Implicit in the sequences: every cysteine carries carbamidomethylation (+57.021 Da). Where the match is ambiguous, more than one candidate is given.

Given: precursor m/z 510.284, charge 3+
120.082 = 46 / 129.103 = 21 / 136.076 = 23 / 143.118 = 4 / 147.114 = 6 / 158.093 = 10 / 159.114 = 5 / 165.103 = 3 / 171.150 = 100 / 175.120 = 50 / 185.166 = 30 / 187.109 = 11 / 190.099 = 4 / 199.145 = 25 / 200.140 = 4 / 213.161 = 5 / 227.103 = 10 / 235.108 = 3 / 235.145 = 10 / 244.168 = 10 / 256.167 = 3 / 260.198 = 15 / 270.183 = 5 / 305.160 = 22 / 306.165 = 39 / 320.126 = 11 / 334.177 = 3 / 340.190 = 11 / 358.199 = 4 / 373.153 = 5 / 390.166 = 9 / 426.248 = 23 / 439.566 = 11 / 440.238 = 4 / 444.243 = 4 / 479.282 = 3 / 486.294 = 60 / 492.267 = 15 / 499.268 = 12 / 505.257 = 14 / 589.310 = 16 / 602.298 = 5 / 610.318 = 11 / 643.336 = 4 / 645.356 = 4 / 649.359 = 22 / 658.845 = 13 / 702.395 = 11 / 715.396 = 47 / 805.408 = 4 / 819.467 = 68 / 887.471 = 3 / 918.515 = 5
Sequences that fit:
1. LVPGW(diox)TKPICIGR | highly likely
Mods: dioxidation on W5 | Chemical formula: C69H113N19O18S | Calculated mass: 1527.8232 Da | Explained intensity: 26% | Cleavages seen: 6 of 12 | Residues whose order the peaks leave open: L1-V2, G4-K7, P8-I9, C10-I11
Interpreted peaks:
mz,ion
175.12,y1
505.26,y4
715.40,y6
358.20,y6 2+
610.32,y10 2+
658.85,y11 2+
439.57,y11 3+
213.16,b2
649.36,b11 2+
158.09,y1-NH3
185.17,a2
373.15,int. PGW(diox)
602.30,int. PGW(diox)TK

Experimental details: The sample under study is from Arabidopsis thaliana. Cleavage enzyme: trypsin. The experiment used Q Exactive as its mass spectrometer.